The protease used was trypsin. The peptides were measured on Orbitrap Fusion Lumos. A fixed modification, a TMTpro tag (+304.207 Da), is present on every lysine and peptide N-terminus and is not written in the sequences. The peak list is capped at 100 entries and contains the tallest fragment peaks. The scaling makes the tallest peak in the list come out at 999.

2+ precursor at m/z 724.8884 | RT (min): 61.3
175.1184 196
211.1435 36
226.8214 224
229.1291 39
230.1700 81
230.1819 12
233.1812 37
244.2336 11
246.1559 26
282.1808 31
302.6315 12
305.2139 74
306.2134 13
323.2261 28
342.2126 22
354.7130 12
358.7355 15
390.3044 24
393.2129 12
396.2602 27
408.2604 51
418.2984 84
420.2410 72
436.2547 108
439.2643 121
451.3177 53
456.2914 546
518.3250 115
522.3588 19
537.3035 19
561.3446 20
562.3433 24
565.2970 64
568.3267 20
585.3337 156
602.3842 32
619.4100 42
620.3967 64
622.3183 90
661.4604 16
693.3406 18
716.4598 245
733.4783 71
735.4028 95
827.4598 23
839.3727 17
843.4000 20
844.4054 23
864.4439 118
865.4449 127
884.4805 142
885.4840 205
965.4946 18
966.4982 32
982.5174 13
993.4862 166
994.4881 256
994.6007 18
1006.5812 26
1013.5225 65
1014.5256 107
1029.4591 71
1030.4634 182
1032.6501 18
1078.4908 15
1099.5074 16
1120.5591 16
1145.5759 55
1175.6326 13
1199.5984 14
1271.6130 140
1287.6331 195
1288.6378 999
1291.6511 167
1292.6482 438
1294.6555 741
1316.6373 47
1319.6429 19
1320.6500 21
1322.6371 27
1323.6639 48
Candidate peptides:
1) MEGIEEPLAR [99%]
Modifications: only the fixed ones | Precursor error: -3.0 ppm | Matched intensity: 30% | Backbone bonds with an ion: 8 of 9 | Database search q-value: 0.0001 | Observed mass: 1447.762 Da | Residues the ladder does not order: P7-L8
Fragment annotation: 175.1184 y1, 229.1291 y2-NH3, 246.1559 y2, 282.1808 internal PLA, 305.2139 cleaved tag, 342.2126 y3-NH3, 408.2604 a1, 436.2547 b1, 439.2643 y4-NH3, 456.2914 y4, 537.3035 a2, 565.2970 b2, 585.3337 y5, 622.3183 b3, 735.4028 b4, 827.4598 y7, 864.4439 b5, 865.4449 b5+i, 884.4805 y8, 965.4946 a6, 993.4862 b6, 1013.5225 y9
Looks chimeric with: ITTLPPAK, 2+, precursor 724.97. Ions: 451.3177 y1, 522.3588 y2, 619.4100 y3, 620.3967 b3, 716.4598 y4, 733.4783 b4